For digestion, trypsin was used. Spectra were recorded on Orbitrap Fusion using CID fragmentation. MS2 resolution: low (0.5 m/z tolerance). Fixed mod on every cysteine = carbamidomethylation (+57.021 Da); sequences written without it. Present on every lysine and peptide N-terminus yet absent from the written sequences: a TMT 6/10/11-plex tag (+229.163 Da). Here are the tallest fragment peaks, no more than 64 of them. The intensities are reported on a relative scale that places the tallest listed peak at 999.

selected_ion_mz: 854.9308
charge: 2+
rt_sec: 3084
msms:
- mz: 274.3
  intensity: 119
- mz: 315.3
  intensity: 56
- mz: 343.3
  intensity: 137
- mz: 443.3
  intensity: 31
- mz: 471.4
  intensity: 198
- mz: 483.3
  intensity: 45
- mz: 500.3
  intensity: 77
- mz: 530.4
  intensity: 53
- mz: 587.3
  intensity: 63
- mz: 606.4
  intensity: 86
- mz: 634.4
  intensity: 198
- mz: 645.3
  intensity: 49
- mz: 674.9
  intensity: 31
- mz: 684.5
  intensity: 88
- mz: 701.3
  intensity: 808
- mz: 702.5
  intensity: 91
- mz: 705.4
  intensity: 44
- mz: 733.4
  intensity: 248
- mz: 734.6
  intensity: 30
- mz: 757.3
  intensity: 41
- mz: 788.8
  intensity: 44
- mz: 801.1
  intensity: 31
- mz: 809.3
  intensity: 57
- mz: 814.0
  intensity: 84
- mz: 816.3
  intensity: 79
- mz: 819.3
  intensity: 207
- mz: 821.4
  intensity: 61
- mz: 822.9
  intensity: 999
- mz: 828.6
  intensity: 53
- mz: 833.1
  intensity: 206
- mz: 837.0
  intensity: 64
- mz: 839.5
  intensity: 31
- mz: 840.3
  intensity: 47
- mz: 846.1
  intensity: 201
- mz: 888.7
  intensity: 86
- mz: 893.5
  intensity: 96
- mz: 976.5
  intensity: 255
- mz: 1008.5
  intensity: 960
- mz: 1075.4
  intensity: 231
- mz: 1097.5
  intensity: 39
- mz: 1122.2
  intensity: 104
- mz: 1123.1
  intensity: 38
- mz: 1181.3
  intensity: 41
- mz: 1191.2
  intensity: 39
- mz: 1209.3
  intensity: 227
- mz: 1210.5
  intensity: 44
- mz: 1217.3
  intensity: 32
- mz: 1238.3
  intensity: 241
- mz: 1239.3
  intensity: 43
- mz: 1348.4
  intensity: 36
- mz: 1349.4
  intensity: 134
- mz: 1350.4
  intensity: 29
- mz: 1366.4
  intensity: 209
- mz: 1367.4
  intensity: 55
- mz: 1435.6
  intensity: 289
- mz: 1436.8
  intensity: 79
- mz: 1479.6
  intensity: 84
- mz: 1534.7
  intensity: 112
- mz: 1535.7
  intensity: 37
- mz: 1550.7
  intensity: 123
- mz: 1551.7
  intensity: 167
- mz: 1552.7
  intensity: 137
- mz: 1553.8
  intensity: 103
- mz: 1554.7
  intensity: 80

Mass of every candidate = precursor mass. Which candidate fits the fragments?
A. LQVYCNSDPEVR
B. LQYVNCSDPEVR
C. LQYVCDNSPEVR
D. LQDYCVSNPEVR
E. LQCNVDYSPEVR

The peptide is LQYVCDNSPEVR (C). Count the b and y ions that match: 14 for A, 14 for B, 19 for C, 12 for D and 11 for E.

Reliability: 99%
What each peak is: 274.3 [y2] | 500.3 [y4] | 587.3 [y5] | 701.3 [y6] | 816.3 [y7] | 976.5 [y8] | 1075.4 [y9] | 1366.4 [y11] | 343.3 [b1] | 471.4 [b2] | 634.4 [b3] | 733.4 [b4] | 893.5 [b5] | 1008.5 [b6] | 1435.6 [b10] | 1534.7 [b11] | 483.3 [y4-NH3] | 315.3 [a1] | 443.3 [a2] | 606.4 [a3] | 705.4 [a4] | 846.1 [parent-H2O²⁺] | 702.5 [y6 isotope] | 734.6 [b4 isotope] | 1367.4 [y11 isotope] | 1535.7 [b11 isotope]